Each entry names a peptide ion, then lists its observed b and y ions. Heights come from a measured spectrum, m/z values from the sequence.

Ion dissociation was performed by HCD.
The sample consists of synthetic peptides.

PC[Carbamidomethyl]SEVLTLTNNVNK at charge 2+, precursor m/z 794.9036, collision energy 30
147.113 [13] [y1]
258.091 [100] [b2]
261.156 [41] [y2]
345.123 [32] [b3]
360.224 [10] [y3]
474.165 [74] [b4]
474.267 [12] [y4]
573.234 [55] [b5]
588.310 [21] [y5]
686.318 [26] [b6]
689.358 [48] [y6]
746.377 [4] [y13(2+)]
787.365 [13] [b7]
802.442 [35] [y7]
900.450 [5] [b8]
903.489 [75] [y8]
1016.573 [80] [y9]
1115.642 [28] [y10]
1229.583 [4] [b11]
1244.684 [11] [y11]
1328.651 [4] [b12]
1331.717 [46] [y12]
1491.747 [13] [y13]

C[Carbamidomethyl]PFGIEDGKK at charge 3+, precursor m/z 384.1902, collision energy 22
147.113 [22] [y1]
166.618 [26] [y3(2+)]
224.132 [16] [y4(2+)]
258.091 [3] [b2]
288.653 [15] [y5(2+)]
332.229 [19] [y3]
345.195 [6] [y6(2+)]
373.706 [32] [y7(2+)]
405.159 [7] [b3]
447.256 [100] [y4]
462.181 [92] [b4]
495.766 [56] [y9(2+)]
575.265 [50] [b5]
576.299 [63] [y5]
689.383 [4] [y6]
704.307 [7] [b6]
746.404 [13] [y7]
819.334 [6] [b7]

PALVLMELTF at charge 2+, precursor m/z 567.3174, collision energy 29
166.086 [91] [y1]
169.097 [40] [b2]
267.134 [100] [y2]
282.181 [50] [b3]
381.250 [55] [b4]
494.334 [44] [b5]
625.374 [15] [b6]
754.417 [88] [b7]